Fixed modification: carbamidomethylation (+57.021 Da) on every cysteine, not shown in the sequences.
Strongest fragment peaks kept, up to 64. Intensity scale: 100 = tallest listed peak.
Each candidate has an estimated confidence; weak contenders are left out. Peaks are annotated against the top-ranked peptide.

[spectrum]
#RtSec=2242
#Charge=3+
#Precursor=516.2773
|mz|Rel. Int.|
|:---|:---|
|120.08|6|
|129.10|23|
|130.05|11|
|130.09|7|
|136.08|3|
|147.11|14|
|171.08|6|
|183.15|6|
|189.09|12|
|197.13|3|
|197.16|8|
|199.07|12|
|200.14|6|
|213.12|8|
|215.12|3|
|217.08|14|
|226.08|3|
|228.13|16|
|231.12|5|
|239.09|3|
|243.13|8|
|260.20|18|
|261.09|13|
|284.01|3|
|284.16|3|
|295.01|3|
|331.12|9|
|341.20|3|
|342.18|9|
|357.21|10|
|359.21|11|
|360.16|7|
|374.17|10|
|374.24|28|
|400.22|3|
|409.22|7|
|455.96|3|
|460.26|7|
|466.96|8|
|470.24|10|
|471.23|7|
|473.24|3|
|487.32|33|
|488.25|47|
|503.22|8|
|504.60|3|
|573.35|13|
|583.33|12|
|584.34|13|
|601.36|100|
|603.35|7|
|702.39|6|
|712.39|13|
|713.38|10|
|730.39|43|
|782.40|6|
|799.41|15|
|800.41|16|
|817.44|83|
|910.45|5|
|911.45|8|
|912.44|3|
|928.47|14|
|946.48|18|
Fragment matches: 147.11 (y1), 260.20 (y2), 374.24 (y3), 487.32 (y4), 601.36 (y5), 817.44 (y7), 409.22 (y7 2+), 946.48 (y8), 359.21 (b3), 488.25 (b4), 129.10 (y1-H2O), 130.09 (y1-NH3), 357.21 (y3-NH3), 584.34 (y5-NH3), 712.39 (y6-H2O), 713.38 (y6-NH3), 800.41 (y7-NH3), 400.22 (y7-H2O 2+), 928.47 (y8-H2O), 341.20 (b3-H2O), 342.18 (b3-NH3), 470.24 (b4-H2O), 471.23 (b4-NH3), 583.33 (b5-H2O), 799.41 (b7-H2O), 460.26 (a4), 189.09 (int ES-CO), 199.07 (int ES-H2O), 200.14 (int NL-CO), 217.08 (int ES), 228.13 (int NL), 231.12 (int VM), 243.13 (int EL), 261.09 (int ME), 331.12 (int SEN), 360.16 (int VME), 374.17 (int MEL), 473.24 (int VMEL), 503.22 (int MELE)
Sequence: KVMELESENLNLK
P(correct): 99%
Lower-ranked matches: none
Mods: none | Molecular formula: C66H115N17O23S | Precursor error: +1.8 ppm | Explained intensity: 79% | Bonds covered: 9 of 12 | Source protein: Coiled-coil domain-containing protein 110 (CCDC110, Q8TBZ0) | Species: Homo sapiens | Measured neutral mass: 1545.810 Da

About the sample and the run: The sample is from Homo sapiens. Proteins were subjected to digestion with trypsin. Peptides were fragmented with HCD.